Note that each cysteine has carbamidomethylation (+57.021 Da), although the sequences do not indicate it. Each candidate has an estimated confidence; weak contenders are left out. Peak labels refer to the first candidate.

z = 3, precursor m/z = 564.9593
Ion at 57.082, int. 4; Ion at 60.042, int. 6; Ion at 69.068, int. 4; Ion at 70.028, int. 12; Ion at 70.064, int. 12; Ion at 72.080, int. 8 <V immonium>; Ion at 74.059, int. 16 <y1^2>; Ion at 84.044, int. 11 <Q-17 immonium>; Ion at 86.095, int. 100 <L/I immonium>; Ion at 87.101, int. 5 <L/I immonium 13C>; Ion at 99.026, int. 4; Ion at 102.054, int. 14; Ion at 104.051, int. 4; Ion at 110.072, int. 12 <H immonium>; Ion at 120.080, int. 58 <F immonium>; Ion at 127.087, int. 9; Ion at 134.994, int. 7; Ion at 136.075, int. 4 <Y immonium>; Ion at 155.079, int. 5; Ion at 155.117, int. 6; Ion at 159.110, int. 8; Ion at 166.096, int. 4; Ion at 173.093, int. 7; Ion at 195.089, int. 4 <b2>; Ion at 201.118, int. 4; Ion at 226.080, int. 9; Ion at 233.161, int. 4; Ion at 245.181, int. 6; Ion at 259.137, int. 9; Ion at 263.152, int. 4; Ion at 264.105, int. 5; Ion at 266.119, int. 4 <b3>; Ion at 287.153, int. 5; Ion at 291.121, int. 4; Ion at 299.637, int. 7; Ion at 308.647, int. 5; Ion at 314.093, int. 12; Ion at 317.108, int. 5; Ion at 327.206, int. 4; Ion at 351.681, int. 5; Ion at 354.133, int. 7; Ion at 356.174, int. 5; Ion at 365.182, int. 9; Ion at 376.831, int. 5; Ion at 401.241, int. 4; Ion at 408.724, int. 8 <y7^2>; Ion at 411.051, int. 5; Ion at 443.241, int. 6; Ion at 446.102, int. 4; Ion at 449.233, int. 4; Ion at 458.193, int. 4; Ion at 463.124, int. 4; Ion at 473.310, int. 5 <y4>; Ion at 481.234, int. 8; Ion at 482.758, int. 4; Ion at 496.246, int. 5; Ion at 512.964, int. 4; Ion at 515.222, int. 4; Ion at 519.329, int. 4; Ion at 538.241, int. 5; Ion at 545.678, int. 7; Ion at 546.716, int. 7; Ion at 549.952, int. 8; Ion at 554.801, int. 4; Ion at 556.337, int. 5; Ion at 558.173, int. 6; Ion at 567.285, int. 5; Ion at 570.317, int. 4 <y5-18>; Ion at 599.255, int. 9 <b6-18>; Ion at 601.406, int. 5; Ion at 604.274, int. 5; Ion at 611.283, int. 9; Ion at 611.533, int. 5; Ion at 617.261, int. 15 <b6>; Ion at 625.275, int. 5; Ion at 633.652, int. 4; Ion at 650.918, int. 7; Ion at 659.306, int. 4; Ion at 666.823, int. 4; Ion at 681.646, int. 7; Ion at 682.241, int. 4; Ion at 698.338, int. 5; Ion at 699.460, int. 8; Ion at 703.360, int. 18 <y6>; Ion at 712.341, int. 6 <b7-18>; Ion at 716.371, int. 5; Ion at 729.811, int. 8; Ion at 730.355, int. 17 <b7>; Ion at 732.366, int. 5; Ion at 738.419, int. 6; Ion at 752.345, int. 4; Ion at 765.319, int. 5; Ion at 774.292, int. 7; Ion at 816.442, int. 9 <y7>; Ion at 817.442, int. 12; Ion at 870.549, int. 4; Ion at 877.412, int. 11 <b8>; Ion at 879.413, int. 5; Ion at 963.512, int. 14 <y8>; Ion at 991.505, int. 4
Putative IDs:
#1 GHAYTSLFIDS[Formyl]QVVK (80%)
#2 GHAYTSLFIDSQVVK[Formyl] (5%)
The peaks do not settle the modification site.
Species: Haloferax mediterranei

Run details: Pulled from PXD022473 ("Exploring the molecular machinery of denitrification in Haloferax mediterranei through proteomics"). The sample material stems from Haloferax mediterranei ATCC 33500. Experimental condition: strain: R-4 (ATCC 33500); material: membrane fraction (detergent micelles); genotype: wild type; treatment: anaerobic with 50 mM nitrate (denitrifying); time: 6 days anaerobic incubation; medium: 20% salt water with 0.5% yeast extract; extract: Triton X-100 solubilised membrane proteins; method: reversed-phase peptide LC, positive ESI QTOF, Auto MS/MS. Protein cleavage by trypsin. MS2 fragmentation method: CID.